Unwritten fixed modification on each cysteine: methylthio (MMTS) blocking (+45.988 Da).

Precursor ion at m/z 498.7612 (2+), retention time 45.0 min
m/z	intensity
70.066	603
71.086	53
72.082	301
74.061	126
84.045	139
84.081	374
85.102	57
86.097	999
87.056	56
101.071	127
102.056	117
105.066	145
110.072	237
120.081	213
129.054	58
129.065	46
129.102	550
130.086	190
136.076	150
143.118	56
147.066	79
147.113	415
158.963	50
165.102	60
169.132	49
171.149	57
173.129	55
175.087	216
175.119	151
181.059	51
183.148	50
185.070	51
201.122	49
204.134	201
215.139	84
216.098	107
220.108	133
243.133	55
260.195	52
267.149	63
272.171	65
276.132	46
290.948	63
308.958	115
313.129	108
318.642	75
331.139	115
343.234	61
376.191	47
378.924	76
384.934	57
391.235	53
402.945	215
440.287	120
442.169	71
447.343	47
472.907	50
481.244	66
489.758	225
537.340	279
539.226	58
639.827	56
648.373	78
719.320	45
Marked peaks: 70.07 = imm. P; 72.08 = imm. V; 84.05 = imm. E-H2O; 84.08 = imm. K-NH3; 101.07 = imm. Q; 102.06 = imm. E; 129.10 = y1-H2O; 130.09 = y1-NH3; 147.11 = y1; 175.09 = a1; 313.13 = b2-H2O; 331.14 = b2; 343.23 = y3; 391.24 = int. PPPV; 440.29 = y4; 442.17 = b3-H2O; 489.76 = precursor-H2O²⁺; 537.34 = y5; 539.23 = b4-H2O; 648.37 = y6-H2O
Top hit: W[Oxidation]QEPPPVK (0.65); or QW[Oxidation]EPPPVK (0.05); or something unlisted (0.30)
Precursor neutral mass: 995.508 Da

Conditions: Origin (species): Homo sapiens. Sample conditions: strain: HEK293T; material: cells (anti-FLAG immunoprecipitate); time: 48 h after transfection. The protease here was trypsin. Acquired on Q Exactive with HCD.